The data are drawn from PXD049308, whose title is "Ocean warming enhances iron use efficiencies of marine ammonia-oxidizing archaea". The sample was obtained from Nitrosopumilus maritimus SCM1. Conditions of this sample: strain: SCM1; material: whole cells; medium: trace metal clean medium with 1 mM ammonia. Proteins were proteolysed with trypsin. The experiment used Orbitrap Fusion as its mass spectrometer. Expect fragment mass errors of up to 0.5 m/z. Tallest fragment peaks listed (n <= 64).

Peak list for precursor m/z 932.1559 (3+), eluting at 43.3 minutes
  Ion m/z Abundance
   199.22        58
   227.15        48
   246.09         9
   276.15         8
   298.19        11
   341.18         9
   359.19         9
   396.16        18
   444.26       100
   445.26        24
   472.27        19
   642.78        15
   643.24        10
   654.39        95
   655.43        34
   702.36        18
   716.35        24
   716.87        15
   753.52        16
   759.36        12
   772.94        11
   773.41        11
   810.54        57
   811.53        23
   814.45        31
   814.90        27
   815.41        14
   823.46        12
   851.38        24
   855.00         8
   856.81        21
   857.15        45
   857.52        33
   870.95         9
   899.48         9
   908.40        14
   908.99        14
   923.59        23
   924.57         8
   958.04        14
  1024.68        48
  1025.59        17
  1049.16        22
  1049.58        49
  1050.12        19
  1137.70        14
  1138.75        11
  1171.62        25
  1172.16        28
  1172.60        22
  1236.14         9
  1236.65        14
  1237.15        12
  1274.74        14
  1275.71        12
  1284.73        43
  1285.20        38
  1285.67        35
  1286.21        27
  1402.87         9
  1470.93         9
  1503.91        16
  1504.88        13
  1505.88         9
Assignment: LLPEGGMPEYHTGQFLTIGVPIPAEK
How sure: 99%
Mass error: +1.7 ppm
Bond coverage: 12 of 25
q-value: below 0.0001
Protein match: Oxidoreductase FAD/NAD(P)-binding domain protein (Nmar_0267, A9A335)
Organism: Nitrosopumilus maritimus
Measured neutral mass: 2793.446 Da
Order not shown by the fragments: G5-M7, P8-F15, P21-I22, P23-A24, E25-K26
Annotated peaks: 199.22 [a2] | 227.15 [b2] | 276.15 [y2] | 444.26 [y4] | 445.26 [y4 iso1] | 654.39 [y6] | 655.43 [y6 iso1] | 753.52 [y7] | 810.54 [y8] | 811.53 [y8 iso1] | 857.15 [y24(3+)] | 923.59 [y9] | 924.57 [y9 iso1] | 1024.68 [y10] | 1025.59 [y10 iso1] | 1049.16 [y19(2+)] | 1137.70 [y11] | 1138.75 [y11 iso1] | 1171.62 [y22(2+)] | 1236.14 [y23(2+)] | 1284.73 [y12 or y24(2+)]